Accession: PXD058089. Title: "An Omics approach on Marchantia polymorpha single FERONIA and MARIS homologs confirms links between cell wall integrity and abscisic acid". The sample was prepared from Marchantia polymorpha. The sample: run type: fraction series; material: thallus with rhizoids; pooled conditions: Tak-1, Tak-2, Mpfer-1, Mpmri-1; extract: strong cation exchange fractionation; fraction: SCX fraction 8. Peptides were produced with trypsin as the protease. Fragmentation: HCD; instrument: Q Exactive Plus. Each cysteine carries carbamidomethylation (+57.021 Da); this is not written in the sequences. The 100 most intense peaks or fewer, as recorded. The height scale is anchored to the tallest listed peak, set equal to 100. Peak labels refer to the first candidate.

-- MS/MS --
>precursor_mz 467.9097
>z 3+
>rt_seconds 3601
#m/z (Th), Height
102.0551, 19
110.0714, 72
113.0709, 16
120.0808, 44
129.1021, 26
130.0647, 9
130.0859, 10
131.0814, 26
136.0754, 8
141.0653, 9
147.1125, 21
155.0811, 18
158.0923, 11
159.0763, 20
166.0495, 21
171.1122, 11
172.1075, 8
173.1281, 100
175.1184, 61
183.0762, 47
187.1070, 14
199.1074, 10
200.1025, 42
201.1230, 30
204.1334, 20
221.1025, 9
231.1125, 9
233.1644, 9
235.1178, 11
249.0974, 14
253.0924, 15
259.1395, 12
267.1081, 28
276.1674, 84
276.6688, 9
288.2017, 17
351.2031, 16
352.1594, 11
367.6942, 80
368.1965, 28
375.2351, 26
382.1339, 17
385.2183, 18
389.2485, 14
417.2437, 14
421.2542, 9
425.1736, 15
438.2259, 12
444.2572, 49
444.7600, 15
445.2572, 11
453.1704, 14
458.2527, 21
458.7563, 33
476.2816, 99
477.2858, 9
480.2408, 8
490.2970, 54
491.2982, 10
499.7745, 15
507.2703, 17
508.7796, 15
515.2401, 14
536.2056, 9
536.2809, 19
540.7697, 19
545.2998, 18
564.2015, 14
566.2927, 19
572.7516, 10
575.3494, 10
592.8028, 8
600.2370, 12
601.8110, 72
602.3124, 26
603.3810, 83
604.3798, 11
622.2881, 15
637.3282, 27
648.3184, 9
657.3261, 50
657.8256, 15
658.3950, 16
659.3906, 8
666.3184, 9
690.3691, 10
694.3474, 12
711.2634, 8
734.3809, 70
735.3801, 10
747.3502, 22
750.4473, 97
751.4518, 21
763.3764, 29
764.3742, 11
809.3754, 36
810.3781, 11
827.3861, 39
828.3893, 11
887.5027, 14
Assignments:
y1 +R	175.1184
y2 +T	276.1674
y3 +L	389.2485
y4 +T	490.2970
y5 +L	603.3810
y6 +F	750.4473
y7 +H	887.5027
y7(2+)	444.2572
y8(2+) +E	508.7796
y9(2+) +D	566.2927
y10(2+) +A	601.8110
b2 +AQ	200.1025
y1-NH3	158.0923
y2-NH3	259.1395
y8-H2O(2+)	499.7745
y10-H2O(2+)	592.8028
y11-NH3(2+)	657.3261
b2-NH3	183.0762
a2	172.1075
internal DEH	382.1339
internal ADEH	453.1704
E immonium	102.0551
H immonium	110.0714
F immonium	120.0808
y7(2+) isotope	444.7600
y7(2+) 2nd isotope	445.2572
y4 isotope	491.2982
y10(2+) isotope	602.3124
y5 isotope	604.3798
y11-NH3(2+) isotope	657.8256
y6 isotope	751.4518
Possible identities:
- AQADEHFLTLTR | high, 99%
Mods: none | Mass error: +1.7 ppm | Explained intensity: 43% | Cleavages seen: 10 of 11 | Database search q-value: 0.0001 | Protein: RPW8 domain-containing protein (Mp_3g09190, A0AAF6AYY8) | Residues: 200-211 | Observed mass: 1400.707 Da | Order taken from the database: A1-Q2
Further peaks fit a co-eluting peptide: GTVDHEPWEFGK (3+), giving y1 147.1125, b2 159.0763, y2 204.1334, y3 351.2031, y4 480.2408, y5 666.3184, y6 763.3764